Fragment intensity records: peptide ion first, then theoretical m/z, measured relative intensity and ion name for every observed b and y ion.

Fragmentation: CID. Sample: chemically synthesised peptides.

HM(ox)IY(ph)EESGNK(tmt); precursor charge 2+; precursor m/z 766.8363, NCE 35
285.102  0.23 <b2>
376.276  0.65 <y1>
385.633  0.07 <b5++>
398.186  0.20 <b3>
446.732  0.17 <y6++>
450.154  0.09 <b6++>
490.319  0.30 <y2>
493.670  0.09 <b7++>
522.181  0.02 <b8++>
547.340  0.74 <y3>
568.247  0.07 <y7++>
579.202  0.23 <b9++>
624.789  0.09 <y8++>
634.372  1.00 <y4>
641.215  0.58 <b4>
698.307  0.95 <y9++>
892.457  0.41 <y6>
899.300  0.35 <b6>
986.333  0.19 <b7>
1043.354  0.15 <b8>
1135.487  0.65 <y7>
1157.397  0.13 <b9>
1248.571  0.91 <y8>
1395.606  0.05 <y9>

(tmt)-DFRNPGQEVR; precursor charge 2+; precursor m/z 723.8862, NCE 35
274.187  0.16 <y2>
345.197  0.08 <b1>
551.791  1.00 <y9++>
587.296  0.03 <b8++>
588.310  0.02 <y5>
636.830  0.05 <b9++>
648.367  0.05 <b3>
685.363  0.14 <y6>
762.410  0.04 <b4>
799.406  0.07 <y7>
1044.542  0.01 <b7>
1102.575  0.08 <y9>
1173.585  0.17 <b8>
1272.653  0.05 <b9>

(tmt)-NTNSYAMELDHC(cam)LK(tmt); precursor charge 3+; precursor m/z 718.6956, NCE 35
376.276  0.57 <y1>
393.728  0.43 <y4++>
451.242  0.07 <y5++>
489.360  0.71 <y2>
507.784  0.14 <y6++>
559.304  0.07 <b3>
572.305  0.14 <y7++>
637.825  0.07 <y8++>
646.336  0.21 <b4>
649.390  1.00 <y3>
673.344  0.14 <y9++>
753.348  0.36 <b11++>
754.876  0.07 <y10++>
786.449  0.43 <y4>
809.399  0.21 <b5>
833.364  0.36 <b12++>
880.436  0.57 <b6>
889.906  0.21 <b13++>
901.476  0.36 <y5>
905.937  0.07 <y13++>
1011.477  0.21 <b7>
1014.560  0.14 <y6>
1140.519  0.29 <b8>
1143.603  0.07 <y7>
1253.603  0.14 <b9>
1368.630  0.36 <b10>

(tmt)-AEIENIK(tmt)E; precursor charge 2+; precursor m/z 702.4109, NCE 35
301.207  0.18 <b1>
430.250  0.53 <b2>
431.248  0.28 <y5++>
487.790  0.02 <y6++>
505.318  0.31 <y2>
543.334  0.19 <b3>
552.311  0.02 <y7++>
618.402  0.12 <y3>
628.884  1.00 <b7++>
672.377  0.54 <b4>
732.445  0.25 <y4>
786.419  0.18 <b5>
861.488  0.20 <y5>
899.504  0.14 <b6>
974.572  0.16 <y6>
1103.615  0.09 <y7>

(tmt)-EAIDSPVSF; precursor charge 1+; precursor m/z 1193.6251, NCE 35
359.213  0.05 <b1>
430.250  0.12 <b2>
449.239  0.01 <y4>
543.334  0.15 <b3>
658.361  1.00 <b4>
745.393  0.48 <b5>
835.420  0.03 <y8>
842.446  0.06 <b6>
941.514  0.35 <b7>
1028.546  0.42 <b8>

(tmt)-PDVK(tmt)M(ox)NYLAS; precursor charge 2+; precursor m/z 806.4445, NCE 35
442.250  0.35 <b2>
523.309  0.03 <b5++>
541.318  0.05 <b3>
580.331  0.09 <b6++>
661.863  0.43 <b7++>
718.405  0.50 <b8++>
753.923  1.00 <b9++>
898.576  0.03 <b4>
1045.612  0.01 <b5>
1071.571  0.04 <y7>
1170.639  0.19 <y8>